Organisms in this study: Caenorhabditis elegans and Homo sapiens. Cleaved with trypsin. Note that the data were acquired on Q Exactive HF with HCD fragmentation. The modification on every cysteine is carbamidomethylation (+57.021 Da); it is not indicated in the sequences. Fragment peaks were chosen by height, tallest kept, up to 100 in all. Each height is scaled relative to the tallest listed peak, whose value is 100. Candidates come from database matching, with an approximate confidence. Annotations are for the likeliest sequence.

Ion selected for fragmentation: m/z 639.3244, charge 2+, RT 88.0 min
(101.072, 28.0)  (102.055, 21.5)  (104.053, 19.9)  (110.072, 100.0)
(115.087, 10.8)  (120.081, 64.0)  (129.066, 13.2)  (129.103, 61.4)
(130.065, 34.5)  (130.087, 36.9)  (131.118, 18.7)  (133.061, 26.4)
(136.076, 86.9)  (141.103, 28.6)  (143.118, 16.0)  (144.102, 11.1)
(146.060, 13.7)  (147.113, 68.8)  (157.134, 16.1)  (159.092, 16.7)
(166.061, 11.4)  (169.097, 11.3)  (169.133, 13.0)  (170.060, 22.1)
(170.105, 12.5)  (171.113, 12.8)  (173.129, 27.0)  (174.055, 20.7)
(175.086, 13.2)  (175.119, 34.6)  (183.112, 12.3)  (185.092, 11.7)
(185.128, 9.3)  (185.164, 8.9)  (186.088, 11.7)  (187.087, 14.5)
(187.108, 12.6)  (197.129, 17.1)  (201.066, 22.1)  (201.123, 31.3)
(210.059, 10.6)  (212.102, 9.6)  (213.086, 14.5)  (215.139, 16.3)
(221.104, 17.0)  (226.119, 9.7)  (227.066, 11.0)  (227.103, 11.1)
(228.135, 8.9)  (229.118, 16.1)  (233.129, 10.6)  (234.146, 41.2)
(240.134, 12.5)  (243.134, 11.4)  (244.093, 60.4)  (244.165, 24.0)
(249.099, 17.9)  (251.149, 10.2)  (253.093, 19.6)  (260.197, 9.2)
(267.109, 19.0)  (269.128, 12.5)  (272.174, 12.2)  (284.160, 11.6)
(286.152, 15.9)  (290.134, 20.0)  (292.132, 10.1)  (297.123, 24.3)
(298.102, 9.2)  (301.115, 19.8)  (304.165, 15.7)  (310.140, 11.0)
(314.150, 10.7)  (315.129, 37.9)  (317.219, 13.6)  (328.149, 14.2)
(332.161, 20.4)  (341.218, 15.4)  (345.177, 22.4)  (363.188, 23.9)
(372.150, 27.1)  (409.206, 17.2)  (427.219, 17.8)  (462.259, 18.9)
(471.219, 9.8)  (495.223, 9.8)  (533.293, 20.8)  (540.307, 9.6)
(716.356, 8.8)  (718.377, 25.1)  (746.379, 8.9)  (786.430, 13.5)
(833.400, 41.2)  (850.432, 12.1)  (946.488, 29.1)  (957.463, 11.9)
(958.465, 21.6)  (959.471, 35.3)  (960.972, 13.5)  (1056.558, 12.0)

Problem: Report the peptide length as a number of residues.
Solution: Length: 11 residues.

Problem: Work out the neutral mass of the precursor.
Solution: In daltons, 1276.634, from (m/z − 1.00728) × 2.

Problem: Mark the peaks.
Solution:
147.113  y1 +K
495.223  y4 +NSM[Oxidation]
850.432  y7 +ELL
244.093  b2 +DQ
315.129  b3 +A
129.103  y1-H2O
130.087  y1-NH3
786.430  y7-CH4SO
833.400  y7-NH3
946.488  y8-NH3
227.066  b2-NH3
297.123  b3-H2O
298.102  b3-NH3
101.072  Imm-Q
102.055  Imm-E
104.053  Imm-M

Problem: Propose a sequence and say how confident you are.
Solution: DQAIELLNSM[Oxidation]K
Probability correct: 98%

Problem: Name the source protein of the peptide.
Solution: VWFA domain-containing protein (kola-1, Q8IFX6, Caenorhabditis elegans), residues 111 to 121.

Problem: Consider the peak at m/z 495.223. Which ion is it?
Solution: The peak at m/z 495.223 is y4: the last 4 residues (NSMK), charge 1+.

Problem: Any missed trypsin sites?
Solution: None.